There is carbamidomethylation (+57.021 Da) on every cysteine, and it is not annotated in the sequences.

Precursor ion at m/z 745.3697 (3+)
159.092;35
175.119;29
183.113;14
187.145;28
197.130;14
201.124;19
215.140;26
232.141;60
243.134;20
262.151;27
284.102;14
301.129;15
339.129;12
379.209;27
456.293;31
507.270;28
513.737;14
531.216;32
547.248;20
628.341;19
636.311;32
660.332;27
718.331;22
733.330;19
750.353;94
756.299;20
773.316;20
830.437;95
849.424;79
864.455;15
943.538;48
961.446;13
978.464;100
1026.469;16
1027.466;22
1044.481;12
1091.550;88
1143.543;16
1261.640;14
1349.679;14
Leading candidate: WNTENQLGTVIEVNEQFGR - 0.99
Modified residues: none; Molecular formula: C97H148N28O33; Theoretical neutral mass: 2233.0764 Da; Precursor mass error: +4.9 ppm; Bonds covered: 13 of 18; Measured neutral mass: 2233.087 Da; Residues the ladder does not order: W1-N2, T3-E4, N5-Q6, L7-T9
Ions assigned: 175.119 -> y1, 232.141 -> y2, 379.209 -> y3, 507.270 -> y4, 636.311 -> y5, 750.353 -> y6, 849.424 -> y7, 978.464 -> y8, 1091.550 -> y9, 301.129 -> b2, 531.216 -> b4, 773.316 -> b6, 1044.481 -> b9, 1143.543 -> b10, 733.330 -> y6-NH3, 961.446 -> y8-NH3, 284.102 -> b2-NH3, 756.299 -> b6-NH3, 1026.469 -> b9-H2O, 183.113 -> internal-TV-H2O, 201.124 -> internal-TV, 215.140 -> internal-IE-CO, 243.134 -> internal-IE, 159.092 -> imm W

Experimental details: Digest: trypsin. Fragmentation was done with HCD.